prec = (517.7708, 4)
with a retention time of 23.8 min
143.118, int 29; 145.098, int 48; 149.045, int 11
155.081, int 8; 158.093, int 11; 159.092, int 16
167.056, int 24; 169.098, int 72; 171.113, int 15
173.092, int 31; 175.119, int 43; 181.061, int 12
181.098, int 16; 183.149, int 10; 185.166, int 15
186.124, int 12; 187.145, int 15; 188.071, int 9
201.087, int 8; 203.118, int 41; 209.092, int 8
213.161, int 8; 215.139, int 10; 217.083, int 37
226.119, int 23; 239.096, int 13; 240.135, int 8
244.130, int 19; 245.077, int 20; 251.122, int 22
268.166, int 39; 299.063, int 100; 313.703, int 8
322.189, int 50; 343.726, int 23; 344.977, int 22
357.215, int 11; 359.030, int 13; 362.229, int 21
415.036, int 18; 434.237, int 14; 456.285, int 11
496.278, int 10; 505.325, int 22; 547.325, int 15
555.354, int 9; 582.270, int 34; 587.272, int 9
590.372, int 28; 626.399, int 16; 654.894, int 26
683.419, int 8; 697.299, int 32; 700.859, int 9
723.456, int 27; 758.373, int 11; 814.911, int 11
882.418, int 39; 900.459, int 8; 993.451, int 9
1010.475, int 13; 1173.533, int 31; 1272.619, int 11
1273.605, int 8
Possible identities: {"ATPAVLDKVYQGKDMEFR": "99%"}
PTMs: none | Mass error: +4.0 ppm | Intensity explained: 37% | Bonds covered: 13 of 17 | Order taken from the database: A1-T2, P3-V5, G12-K13
Annotated peaks:
175.119 → y1+
322.189 → y2+
226.119 → y3++
582.270 → y4+
697.299 → y5+
882.418 → y7+
1010.475 → y8+
1173.533 → y9+
587.272 → y9++
1272.619 → y10+
700.859 → y11++
758.373 → y12++
814.911 → y13++
173.092 → b2+
158.093 → y1-NH3+
993.451 → y8-NH3+
155.081 → b2-H2O+
145.098 → a2+
268.166 → internal PAV
357.215 → internal LDK
456.285 → internal VLDK
496.278 → internal PAVLD

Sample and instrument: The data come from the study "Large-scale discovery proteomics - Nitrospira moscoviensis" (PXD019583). The sample was sourced from Nitrospira moscoviensis. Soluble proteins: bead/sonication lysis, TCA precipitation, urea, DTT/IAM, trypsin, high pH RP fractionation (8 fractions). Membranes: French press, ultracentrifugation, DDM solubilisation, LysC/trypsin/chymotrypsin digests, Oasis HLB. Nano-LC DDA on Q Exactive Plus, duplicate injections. Sample conditions: strain: M-1; genome: NZ_CP011801.1; material: cells; medium: NOB mineral salts medium with nitrite; setting: membrane bioreactor, steady state; extract: membrane protein fraction (DDM solubilised). Proteins were digested with trypsin.